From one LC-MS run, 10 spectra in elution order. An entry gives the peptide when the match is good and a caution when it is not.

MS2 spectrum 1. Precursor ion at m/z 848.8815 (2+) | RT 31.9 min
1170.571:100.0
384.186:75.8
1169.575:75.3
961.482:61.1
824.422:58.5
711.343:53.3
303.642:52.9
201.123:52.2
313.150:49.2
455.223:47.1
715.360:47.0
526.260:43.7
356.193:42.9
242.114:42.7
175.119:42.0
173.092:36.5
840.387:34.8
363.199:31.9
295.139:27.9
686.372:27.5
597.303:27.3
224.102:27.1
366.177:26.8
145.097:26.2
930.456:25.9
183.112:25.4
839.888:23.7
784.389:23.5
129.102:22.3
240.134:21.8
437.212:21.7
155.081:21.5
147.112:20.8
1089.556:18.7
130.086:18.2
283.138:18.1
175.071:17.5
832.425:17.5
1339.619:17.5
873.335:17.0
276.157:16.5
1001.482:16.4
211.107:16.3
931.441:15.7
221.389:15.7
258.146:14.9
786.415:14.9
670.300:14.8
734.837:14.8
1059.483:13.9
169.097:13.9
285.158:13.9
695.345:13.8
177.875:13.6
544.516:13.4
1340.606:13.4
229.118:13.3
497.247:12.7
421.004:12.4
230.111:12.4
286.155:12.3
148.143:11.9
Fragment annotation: 175.119 (y1), 363.199 (y3), 526.260 (y4), 597.303 (y5), 711.343 (y6), 824.422 (y7), 961.482 (y8), 1089.556 (y10), 1339.619 (y12), 670.300 (y12^2), 734.837 (y13^2), 229.118 (b2), 873.335 (b8), 211.107 (b2-H2O), 201.123 (a2), 839.888 (p-H2O^2), 840.387 (p-H2O^2 iso1)
Plausible peptides:
1. EVESM(+31.99)GAHLNAYSTR | 0.90
Modifications: dioxidation on M5; Calculated mass: 1695.7522 Da; Species: Homo sapiens

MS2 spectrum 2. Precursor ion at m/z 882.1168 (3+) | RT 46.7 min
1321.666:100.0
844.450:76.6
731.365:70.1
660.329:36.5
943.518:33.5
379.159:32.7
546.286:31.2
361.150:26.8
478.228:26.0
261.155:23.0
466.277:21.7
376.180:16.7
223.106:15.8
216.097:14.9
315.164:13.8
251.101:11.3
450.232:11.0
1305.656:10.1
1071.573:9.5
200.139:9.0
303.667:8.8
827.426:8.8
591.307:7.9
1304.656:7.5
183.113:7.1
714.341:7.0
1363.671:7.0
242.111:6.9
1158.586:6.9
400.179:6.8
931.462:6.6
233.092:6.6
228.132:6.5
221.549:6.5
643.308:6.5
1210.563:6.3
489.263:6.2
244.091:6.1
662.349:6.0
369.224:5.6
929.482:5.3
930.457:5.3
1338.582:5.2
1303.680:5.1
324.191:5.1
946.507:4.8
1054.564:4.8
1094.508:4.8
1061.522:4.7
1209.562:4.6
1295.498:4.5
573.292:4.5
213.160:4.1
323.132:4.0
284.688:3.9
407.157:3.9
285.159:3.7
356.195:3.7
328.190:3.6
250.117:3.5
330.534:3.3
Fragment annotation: nothing assigned
Plausible peptides: unidentified

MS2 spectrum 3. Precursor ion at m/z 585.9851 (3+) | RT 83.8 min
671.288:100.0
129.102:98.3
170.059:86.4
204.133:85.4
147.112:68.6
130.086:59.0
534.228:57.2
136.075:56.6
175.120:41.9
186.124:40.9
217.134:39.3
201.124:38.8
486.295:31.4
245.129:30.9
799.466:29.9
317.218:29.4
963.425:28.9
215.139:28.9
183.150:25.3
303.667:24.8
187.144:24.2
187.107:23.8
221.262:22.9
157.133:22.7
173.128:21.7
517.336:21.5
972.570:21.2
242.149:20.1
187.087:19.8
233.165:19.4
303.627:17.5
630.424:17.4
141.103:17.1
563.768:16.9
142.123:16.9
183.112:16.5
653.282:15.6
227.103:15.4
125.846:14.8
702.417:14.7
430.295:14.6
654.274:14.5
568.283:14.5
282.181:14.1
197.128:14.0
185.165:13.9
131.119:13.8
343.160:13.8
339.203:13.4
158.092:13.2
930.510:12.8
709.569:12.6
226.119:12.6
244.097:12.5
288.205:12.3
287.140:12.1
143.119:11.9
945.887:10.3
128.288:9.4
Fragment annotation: 147.112 (y1), 204.133 (y2), 317.218 (y3), 430.295 (y4), 517.336 (y5), 630.424 (y6), 972.570 (y9), 534.228 (b4), 671.288 (b5), 563.768 (b9^2), 129.102 (y1-H2O), 130.086 (y1-NH3), 186.124 (y2-H2O), 187.107 (y2-NH3), 653.282 (b5-H2O), 343.160 (int. NVE)
Plausible peptides:
1. RDFN(+0.98)HINVELSLLGK | 0.85
Modifications: deamidation on N4; Calculated mass: 1754.9315 Da; Species: Homo sapiens

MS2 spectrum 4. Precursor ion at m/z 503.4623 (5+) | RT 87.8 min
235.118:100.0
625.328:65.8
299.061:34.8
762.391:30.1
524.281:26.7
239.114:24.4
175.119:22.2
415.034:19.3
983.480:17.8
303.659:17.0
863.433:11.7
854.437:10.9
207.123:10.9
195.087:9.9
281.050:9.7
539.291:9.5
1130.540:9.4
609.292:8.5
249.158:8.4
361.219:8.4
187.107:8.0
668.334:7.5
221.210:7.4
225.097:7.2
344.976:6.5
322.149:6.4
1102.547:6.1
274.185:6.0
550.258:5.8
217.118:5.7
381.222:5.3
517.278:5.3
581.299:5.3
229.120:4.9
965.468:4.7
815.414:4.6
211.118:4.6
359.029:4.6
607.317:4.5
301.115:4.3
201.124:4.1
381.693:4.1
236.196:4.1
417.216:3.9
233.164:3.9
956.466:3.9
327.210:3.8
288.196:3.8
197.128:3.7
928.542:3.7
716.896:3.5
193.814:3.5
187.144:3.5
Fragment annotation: nothing assigned
Plausible peptides: unidentified

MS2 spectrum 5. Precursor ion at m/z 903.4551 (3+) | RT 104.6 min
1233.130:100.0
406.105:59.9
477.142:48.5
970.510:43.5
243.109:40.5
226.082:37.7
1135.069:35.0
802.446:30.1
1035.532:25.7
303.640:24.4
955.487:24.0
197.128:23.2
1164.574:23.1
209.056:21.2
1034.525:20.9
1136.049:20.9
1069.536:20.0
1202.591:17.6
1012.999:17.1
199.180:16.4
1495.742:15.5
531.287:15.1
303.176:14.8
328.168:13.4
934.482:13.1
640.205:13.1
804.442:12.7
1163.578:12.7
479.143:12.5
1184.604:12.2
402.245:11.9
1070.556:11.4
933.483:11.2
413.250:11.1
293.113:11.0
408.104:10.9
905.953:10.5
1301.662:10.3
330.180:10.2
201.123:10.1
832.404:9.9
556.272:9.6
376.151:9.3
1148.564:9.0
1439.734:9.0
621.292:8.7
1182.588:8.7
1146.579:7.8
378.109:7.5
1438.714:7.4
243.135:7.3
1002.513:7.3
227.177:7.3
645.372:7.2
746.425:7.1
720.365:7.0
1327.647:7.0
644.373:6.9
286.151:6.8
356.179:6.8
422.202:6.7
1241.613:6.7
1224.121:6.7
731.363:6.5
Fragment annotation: 731.363 (y6), 832.404 (y7), 1002.513 (y9), 1202.591 (y11), 1301.662 (y12), 1438.714 (y13), 1148.564 (y21^2), 1241.613 (y22^2), 227.177 (b2), 413.250 (b3), 286.151 (y2-H2O), 1184.604 (y11-H2O), 199.180 (a2)
Plausible peptides:
1. ILWVDENN(+0.98)LTAHVEAGITGQELER | 0.40
2. ILWVDEN(+0.98)NLTAHVEAGITGQELER | 0.35
3. ILWVDENNLTAHVEAGITGQELER as its M+1 isotope | 0.10
Species: Homo sapiens

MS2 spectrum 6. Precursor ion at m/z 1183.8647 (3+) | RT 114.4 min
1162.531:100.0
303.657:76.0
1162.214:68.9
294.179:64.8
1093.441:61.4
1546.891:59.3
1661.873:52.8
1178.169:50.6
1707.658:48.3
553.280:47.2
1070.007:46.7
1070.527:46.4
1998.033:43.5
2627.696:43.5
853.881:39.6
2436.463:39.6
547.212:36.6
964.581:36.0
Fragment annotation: 294.179 (y2), 553.280 (y4), 1093.441 (b9), 853.881 (b15^2)
Plausible peptides:
1. DALRDEYDDLSDLNAVQM(+15.99)ESVREWEMQFK as its M+1 isotope | 0.50

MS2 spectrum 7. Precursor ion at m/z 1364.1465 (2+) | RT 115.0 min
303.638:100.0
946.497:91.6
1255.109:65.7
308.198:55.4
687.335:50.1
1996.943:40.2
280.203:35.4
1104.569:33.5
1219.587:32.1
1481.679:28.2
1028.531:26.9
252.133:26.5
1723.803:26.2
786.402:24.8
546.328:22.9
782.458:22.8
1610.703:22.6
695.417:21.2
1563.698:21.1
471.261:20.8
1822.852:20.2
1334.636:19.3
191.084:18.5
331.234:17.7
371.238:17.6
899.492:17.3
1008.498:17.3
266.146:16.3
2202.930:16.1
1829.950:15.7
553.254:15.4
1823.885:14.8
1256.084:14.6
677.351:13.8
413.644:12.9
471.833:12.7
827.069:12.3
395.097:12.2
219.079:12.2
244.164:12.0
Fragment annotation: 331.234 (y3), 546.328 (y5), 946.497 (y9), 1104.569 (y11), 1219.587 (y12), 1334.636 (y13), 1481.679 (y14), 1723.803 (y16), 1255.109 (y23^2), 219.079 (b2), 252.133 (b3-CH4SO), 191.084 (a2), 308.198 (int. PPI), 471.261 (int. PPIY), 687.335 (int. PPIYTD)
Plausible peptides:
1. M(+15.99)APPIYTDVLEFDDGTPATMSQIAK | 0.90
Modifications: oxidation on M1; Calculated mass: 2726.2819 Da; Species: Homo sapiens

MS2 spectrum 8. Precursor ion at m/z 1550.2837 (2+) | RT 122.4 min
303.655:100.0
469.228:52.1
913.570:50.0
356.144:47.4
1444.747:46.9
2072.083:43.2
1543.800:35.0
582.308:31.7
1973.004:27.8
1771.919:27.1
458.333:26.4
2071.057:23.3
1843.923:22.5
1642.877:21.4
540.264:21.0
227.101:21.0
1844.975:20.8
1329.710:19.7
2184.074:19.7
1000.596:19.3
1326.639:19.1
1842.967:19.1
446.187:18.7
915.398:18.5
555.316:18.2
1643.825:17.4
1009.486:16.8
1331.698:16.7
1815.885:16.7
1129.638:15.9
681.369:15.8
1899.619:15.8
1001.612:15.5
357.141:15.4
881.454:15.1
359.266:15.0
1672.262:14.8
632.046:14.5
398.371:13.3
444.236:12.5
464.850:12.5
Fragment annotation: 359.266 (y3), 458.333 (y4), 913.570 (y9), 1000.596 (y10), 1129.638 (y11), 1329.710 (y13), 1444.747 (y14), 1543.800 (y15), 1642.877 (y16), 1771.919 (y17), 1842.967 (y18), 2071.057 (y20), 446.187 (b5), 1326.639 (b13), 357.141 (b4-H2O), 1009.486 (b10-H2O), 356.144 (int. PEE), 469.228 (int. PEEL), 582.308 (int. PEELI)
Plausible peptides:
1. ASSEAPEELIVEAEVVDAEESPSATVVVIK as its M+2 isotope | 0.90
Modifications: none; Calculated mass: 3096.5602 Da; Species: Homo sapiens

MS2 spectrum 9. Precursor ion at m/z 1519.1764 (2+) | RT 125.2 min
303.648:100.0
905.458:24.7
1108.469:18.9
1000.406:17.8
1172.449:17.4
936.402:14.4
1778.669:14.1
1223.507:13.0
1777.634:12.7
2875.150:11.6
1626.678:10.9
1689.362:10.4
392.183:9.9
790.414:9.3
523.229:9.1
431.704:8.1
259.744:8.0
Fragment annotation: 523.229 (y4), 1000.406 (y8), 1172.449 (y10), 1778.669 (y16), 905.458 (b8), 392.183 (int. IYD)
Plausible peptides:
1. LLASEIYDILQSSN(+0.98)MADGDSFNEM(+15.99)NSR | 0.30
2. LLASEIYDILQSSNMADGDSFNEM(+15.99)NSR as its M+1 isotope | 0.25
The extra dalton could be deamidation or an isotope peak.

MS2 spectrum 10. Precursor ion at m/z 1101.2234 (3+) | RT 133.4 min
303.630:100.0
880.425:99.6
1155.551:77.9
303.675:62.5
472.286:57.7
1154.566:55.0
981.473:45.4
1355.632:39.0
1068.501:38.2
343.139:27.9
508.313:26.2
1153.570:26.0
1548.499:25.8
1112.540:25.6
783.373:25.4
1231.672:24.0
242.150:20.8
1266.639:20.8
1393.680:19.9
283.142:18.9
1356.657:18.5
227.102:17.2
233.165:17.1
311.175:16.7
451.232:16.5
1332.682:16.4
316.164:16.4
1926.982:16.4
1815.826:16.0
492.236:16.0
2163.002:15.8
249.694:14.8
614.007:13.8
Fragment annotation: 508.313 (y4), 783.373 (y6), 880.425 (y7), 981.473 (y8), 1068.501 (y9), 343.139 (b3-H2O), 316.164 (int. PAF)
Plausible peptides:
1. WSSLPETPTLPAFFLGSLSISSTPC(+57.02)DTFLK as its M+2 isotope | 0.60

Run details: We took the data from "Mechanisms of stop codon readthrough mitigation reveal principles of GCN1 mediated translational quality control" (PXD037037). Organisms in this study: Caenorhabditis elegans and Homo sapiens. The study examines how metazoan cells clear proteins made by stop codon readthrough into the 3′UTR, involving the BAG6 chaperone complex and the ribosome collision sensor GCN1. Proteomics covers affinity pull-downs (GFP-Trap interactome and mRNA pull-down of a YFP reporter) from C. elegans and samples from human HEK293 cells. The peptides come from proteins digested with trypsin. Spectra from Q Exactive HF, fragmentation method HCD.